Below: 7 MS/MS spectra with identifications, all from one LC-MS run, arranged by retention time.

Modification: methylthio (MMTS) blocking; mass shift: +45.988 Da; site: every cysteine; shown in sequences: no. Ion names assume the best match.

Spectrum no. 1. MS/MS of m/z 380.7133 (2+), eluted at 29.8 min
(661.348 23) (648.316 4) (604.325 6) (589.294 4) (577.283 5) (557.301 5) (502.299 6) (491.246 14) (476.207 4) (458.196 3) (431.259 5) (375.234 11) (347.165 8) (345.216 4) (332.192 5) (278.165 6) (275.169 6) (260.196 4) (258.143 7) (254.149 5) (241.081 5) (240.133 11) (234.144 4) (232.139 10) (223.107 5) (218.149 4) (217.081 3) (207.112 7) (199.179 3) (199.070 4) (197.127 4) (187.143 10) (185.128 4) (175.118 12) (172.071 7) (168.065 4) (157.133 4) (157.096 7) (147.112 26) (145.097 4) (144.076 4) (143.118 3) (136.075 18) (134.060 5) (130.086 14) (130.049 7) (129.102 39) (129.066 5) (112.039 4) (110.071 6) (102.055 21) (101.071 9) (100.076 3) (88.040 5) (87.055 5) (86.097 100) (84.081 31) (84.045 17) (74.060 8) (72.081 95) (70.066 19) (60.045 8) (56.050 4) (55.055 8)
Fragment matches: immonium L/I = 86.097, immonium V = 72.081, a(2) = 129.102, immonium K-NH3 = 84.081, y(1) = 147.112, y(6) = 661.348, immonium E = 102.055, immonium E-H2O = 84.045, y(1)-NH3 = 130.086, y(4) = 491.246, immonium Q = 101.071, immonium S = 60.045, b(2) = 157.096, y(2)-NH3 = 258.143, y(5) = 604.325, y(2) = 275.169, internal-SE-H2O = 199.070, internal-SE = 217.081
Leading candidate: VGISEQK - very strong
Modifications: none | Observed mass: 759.412 Da

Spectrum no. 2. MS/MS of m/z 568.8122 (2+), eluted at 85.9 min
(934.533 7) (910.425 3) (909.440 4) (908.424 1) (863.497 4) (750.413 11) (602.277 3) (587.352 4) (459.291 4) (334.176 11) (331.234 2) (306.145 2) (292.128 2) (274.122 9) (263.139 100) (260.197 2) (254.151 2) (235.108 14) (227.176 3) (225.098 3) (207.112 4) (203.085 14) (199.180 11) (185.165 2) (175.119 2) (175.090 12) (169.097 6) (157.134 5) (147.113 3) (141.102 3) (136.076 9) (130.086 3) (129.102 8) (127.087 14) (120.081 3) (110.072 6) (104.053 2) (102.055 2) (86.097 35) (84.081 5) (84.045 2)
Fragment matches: immonium L/I = 86.097, b(2) = 203.085, a(2) = 175.090, y(7) = 750.413, immonium Y = 136.076, b(3) = 274.122, y(1)-H2O = 129.102, y(9) = 934.533, immonium K-NH3 = 84.081, y(5) = 459.291, y(6) = 587.352, y(8) = 863.497, y(1) = 147.113, y(1)-NH3 = 130.086, immonium Q-NH3 = 84.045, immonium M = 104.053, y(2) = 260.197, y(3) = 331.234
Leading candidate: AMALYQGAALK - very strong
Modifications: none | Observed mass: 1135.610 Da

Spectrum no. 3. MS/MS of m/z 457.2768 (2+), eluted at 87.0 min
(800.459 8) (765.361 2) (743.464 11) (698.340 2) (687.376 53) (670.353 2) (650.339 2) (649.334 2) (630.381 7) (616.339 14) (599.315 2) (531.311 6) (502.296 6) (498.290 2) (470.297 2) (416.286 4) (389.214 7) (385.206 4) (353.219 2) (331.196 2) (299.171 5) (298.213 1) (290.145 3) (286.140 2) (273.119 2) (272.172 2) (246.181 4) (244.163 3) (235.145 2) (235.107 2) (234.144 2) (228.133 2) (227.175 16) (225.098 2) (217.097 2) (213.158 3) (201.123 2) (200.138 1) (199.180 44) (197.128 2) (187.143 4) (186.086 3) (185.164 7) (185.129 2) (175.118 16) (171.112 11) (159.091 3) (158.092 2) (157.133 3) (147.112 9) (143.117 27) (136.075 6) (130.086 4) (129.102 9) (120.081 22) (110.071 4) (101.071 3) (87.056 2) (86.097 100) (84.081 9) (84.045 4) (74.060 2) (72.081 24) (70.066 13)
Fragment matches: immonium L/I = 86.097, y(6) = 687.376, a(2) = 199.180, immonium V = 72.081, b(2) = 227.175, y(1) = 175.118, y(5) = 616.339, y(7) = 800.459, y(3) = 389.214, internal-LV-CO = 185.164, y(4) = 502.296, internal-LAN = 299.171, y(2) = 290.145, internal-LV = 213.158, internal-AN = 186.086, internal-LA-CO = 157.133, y(5)-NH3 = 599.315, internal-NL = 228.133, y(1)-NH3 = 158.092, immonium N = 87.056, y(6)-NH3 = 670.353, internal-LA = 185.129, y(2)-NH3 = 273.119, internal-NL-CO = 200.138, b(3) = 298.213
Leading candidate: LLANLVDR - very strong
Modifications: none | Observed mass: 912.539 Da
Probably mixed in: AVLVDGIVK [z=2] - y(1) = 147.112, b(2) = 171.112, y(2) = 246.181, y(4) = 416.286, b(5) = 498.290, y(5) = 531.311, y(6) = 630.381, y(7) = 743.464

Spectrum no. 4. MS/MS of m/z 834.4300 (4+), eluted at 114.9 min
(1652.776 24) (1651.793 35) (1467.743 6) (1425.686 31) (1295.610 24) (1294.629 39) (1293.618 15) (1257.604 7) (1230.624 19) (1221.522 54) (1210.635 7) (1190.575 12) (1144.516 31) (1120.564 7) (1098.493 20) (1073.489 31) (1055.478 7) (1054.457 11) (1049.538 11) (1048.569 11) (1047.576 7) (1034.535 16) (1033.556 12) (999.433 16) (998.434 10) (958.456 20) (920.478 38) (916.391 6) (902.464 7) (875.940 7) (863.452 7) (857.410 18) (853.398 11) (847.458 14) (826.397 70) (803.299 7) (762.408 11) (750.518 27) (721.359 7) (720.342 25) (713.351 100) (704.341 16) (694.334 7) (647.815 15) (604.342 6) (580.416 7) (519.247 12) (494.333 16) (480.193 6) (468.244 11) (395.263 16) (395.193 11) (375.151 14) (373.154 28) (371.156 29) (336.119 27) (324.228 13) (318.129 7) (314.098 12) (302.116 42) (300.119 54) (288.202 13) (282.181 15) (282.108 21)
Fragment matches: y(13)^2 = 713.351, y(15)^2 = 826.397, b(3)-H2O = 300.119, y(15) = 1651.793, y(10) = 1144.516, y(13) = 1425.686, y(9) = 1073.489, b(4)-H2O = 371.156, y(6) = 720.342, y(8) = 958.456, y(7) = 857.410, internal-PILA = 395.263, internal-PILAV = 494.333, y(13)-H2O^2 = 704.341, internal-PAL = 282.181, internal-TSAD = 375.151, internal-PIL = 324.228, b(11) = 1190.575, internal-PALAD = 468.244, internal-PEPA = 395.193, b(3) = 318.129, y(9)-H2O = 1055.478, y(16)^2 = 875.940, y(11) = 1257.604, b(8)-H2O = 803.299, b(9)-H2O = 916.391
Leading candidate: [+42.0106]-STSADTDTIKKPILAVPEPALADTHSEEISR - strong
Modifications: acetylation on the N-terminus | Observed mass: 3333.691 Da

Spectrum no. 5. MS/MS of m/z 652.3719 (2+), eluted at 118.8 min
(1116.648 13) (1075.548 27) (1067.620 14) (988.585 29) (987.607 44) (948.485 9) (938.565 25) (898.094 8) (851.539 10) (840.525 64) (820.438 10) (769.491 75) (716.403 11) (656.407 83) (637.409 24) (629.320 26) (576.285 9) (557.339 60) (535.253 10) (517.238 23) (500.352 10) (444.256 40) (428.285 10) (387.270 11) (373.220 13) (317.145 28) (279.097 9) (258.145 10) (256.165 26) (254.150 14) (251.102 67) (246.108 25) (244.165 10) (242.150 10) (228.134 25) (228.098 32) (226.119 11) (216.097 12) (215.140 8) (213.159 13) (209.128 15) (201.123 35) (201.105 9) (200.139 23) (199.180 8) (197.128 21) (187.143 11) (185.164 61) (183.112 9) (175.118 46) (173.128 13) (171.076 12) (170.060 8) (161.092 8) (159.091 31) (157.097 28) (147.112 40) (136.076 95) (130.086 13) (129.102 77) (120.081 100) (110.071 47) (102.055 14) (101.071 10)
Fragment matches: immonium F = 120.081, y(6) = 656.407, y(7) = 769.491, y(8) = 840.525, y(5) = 557.339, y(1) = 175.118, y(9) = 987.607, y(4) = 444.256, b(3)-H2O = 228.098, b(4) = 317.145, b(3) = 246.108, b(6)-H2O = 517.238, y(3) = 373.220, internal-SGA = 216.097, b(2)-H2O = 171.076, b(6) = 535.253, a(2) = 161.092
Leading candidate: TSGAFALVIAPTR - very strong
Modifications: none | Observed mass: 1302.729 Da

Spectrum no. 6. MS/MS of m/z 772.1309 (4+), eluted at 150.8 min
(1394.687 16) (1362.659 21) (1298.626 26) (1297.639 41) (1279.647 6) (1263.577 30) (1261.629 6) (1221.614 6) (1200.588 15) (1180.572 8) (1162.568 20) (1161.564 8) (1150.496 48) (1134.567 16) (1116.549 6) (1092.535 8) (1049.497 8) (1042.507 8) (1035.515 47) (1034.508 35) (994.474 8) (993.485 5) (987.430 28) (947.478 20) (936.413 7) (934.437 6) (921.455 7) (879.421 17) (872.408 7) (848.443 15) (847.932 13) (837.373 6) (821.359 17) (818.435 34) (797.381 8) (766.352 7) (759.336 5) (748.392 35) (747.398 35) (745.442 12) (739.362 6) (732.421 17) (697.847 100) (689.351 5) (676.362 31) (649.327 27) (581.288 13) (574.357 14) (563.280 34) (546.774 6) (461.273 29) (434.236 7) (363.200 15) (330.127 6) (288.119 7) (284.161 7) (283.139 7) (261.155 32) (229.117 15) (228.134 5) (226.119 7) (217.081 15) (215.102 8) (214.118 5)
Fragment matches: y(13)^2 = 697.847, b(9) = 1150.496, y(12) = 1297.639, y(10)-H2O^2 = 563.280, y(2) = 261.155, b(10) = 1263.577, y(4) = 461.273, b(8) = 987.430, y(12)^2 = 649.327, b(11) = 1362.659, y(13) = 1394.687, internal-LD = 229.117, y(11) = 1200.588, internal-DT = 217.081, y(5) = 574.357, y(15)-NH3^2 = 797.381, b(2) = 215.102, y(9) = 1042.507, b(7) = 872.408, b(3) = 330.127, y(14)-H2O^2 = 739.362, y(12)-H2O = 1279.647, internal-IN = 228.134, b(6) = 759.336
Leading candidate: DVDWDKLDYLVIDTPPGTSDEHISINK - very strong
Modifications: none | Observed mass: 3084.494 Da

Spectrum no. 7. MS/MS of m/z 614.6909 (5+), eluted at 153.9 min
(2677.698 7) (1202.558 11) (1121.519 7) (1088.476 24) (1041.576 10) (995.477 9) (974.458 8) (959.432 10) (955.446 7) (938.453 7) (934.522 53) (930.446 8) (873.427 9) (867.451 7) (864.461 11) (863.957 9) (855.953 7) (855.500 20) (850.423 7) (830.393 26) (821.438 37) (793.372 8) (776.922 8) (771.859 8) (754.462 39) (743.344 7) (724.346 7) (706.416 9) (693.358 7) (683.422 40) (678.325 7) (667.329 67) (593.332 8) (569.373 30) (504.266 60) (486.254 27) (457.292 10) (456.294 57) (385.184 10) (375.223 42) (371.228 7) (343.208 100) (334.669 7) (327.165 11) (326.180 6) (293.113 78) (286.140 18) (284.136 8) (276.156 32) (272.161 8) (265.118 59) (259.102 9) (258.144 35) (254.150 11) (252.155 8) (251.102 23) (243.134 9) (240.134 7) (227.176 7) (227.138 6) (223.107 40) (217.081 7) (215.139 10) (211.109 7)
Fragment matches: y(5) = 667.329, y(4) = 504.266, y(3) = 375.223, a(2) = 223.107, y(2)-H2O = 258.144, y(2) = 276.156, y(4)-H2O = 486.254, y(6) = 830.393, y(8) = 1088.476, b(2) = 251.102, y(7) = 959.432, internal-SNG = 259.102, b(13)^2 = 743.344
Leading candidate: YSNGLEAHEHSIFVHFLEEYYEVEK - strong
Modifications: none | Observed mass: 3068.418 Da

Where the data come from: The sample derives from Saccharomyces cerevisiae. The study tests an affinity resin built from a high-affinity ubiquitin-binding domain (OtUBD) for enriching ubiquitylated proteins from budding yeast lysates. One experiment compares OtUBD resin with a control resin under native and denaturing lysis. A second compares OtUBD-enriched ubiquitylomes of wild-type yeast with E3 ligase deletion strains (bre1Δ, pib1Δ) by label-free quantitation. The sample: material: whole cell lysate, affinity pulldown eluate; medium: YPD; time: mid-exponential phase. Digestion: trypsin. The measurements were made on Q Exactive.